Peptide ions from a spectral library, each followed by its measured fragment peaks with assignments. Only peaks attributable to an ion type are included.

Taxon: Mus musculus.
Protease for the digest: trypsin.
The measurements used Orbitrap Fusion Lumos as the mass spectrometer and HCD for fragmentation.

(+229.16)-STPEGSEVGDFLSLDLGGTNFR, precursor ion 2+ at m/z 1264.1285
120.08 8 imm. F
158.09 4 y1-NH3
175.12 13 y1
227.10 5 internal PE
230.17 43 cleaved tag
289.21 11 a1
305.16 5 y2-NH3
317.20 34 b1
322.19 5 y2
390.25 31 a2
400.24 6 b2-H2O
418.25 32 b2
419.20 5 y3-NH3
436.23 4 y3
500.20 5 internal PEGSE
594.30 4 y5
616.35 8 a4
634.30 4 y6-NH3
644.34 17 b4
651.32 14 y6
701.37 7 b5
747.38 7 y7-NH3
760.40 5 a6
764.40 100 y7
788.40 8 b6
862.40 4 y8-NH3
879.43 12 y8
889.45 12 a7
917.44 34 b7
988.52 5 a8
992.52 8 y9
1016.51 12 b8
1062.52 3 y10-NH3
1079.55 16 y10
1170.55 4 b10-H2O
1188.56 34 b10
1192.63 11 y11
1255.13 8 parent-H2O(2+)
1321.69 6 y12-H2O
1335.63 10 b11
1339.70 59 y12
1448.71 6 b12
1454.73 7 y13
1511.75 25 y14
1517.74 4 b13-H2O
1535.75 4 b13
1610.82 12 y15
1739.86 5 y16
1763.85 11 b15
1883.91 15 y18
Reliability: 0.99

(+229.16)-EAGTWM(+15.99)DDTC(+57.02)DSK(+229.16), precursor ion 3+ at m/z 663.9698
133.04 8 imm. C(cam)
159.09 33 imm. W
199.07 7 internal DT-H2O
217.08 5 internal DT
230.17 36 cleaved tag
263.07 11 internal M(+15.99)D
314.10 7 internal DDT-H2O
331.22 7 a1
332.11 4 internal DDT
359.21 17 b1
369.69 4 y4(2+)
376.28 36 y1
378.10 7 internal M(+15.99)DD
430.25 16 b2
463.31 87 y2
487.27 29 b3
560.32 36 y3-H2O
570.31 25 b4-H2O
578.33 77 y3
588.32 100 b4
720.36 6 y4-H2O
721.34 4 y4-NH3
738.37 56 y4
746.40 33 a5
756.39 18 b5-H2O
774.40 51 b5
839.41 34 y5
857.44 8 b6-CH4SO
921.43 12 b6
936.43 8 y6-H2O
954.44 13 y6
972.46 16 b7-CH4SO
1036.46 4 b7
1051.46 7 y7-H2O
1069.47 14 y7
1087.49 18 b8-CH4SO
1151.49 5 b8
1188.53 4 b9-CH4SO
Reliability: 0.99

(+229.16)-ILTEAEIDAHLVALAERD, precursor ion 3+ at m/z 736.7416
181.11 3 internal AH-CO
201.09 5 internal EA
209.10 6 internal AH
213.16 2 internal LV
223.16 6 internal HL-CO
229.12 2 internal ID
230.17 11 cleaved tag
251.15 4 internal HL
273.12 5 y2-NH3
284.20 3 internal LVA
290.15 6 y2
315.26 4 a1
322.19 4 internal AHL
324.13 3 internal DAH
343.25 10 b1
421.26 2 internal AHLV
429.20 2 internal AEID
437.21 3 internal IDAH
443.76 2 y8(2+)
456.34 10 b2
473.20 2 y4-NH3
490.23 7 y4
512.28 4 y9(2+)
557.39 9 b3
603.31 9 y5
658.43 3 a4
661.86 8 b10(2+)
668.42 2 b4-H2O
674.35 31 y6
686.43 27 b4
718.40 3 b11(2+)
729.47 3 a5
757.47 28 b5
767.94 2 b12(2+)
773.42 61 y7
858.51 5 a6
886.50 100 b6
999.59 9 b7
1023.56 16 y9
1094.60 12 y10
1096.61 3 b8-H2O
1114.62 54 b8
1157.67 2 a9
1185.66 43 b9
1209.62 10 y11
1322.71 5 b10
1451.74 2 y13
Reliability: 0.99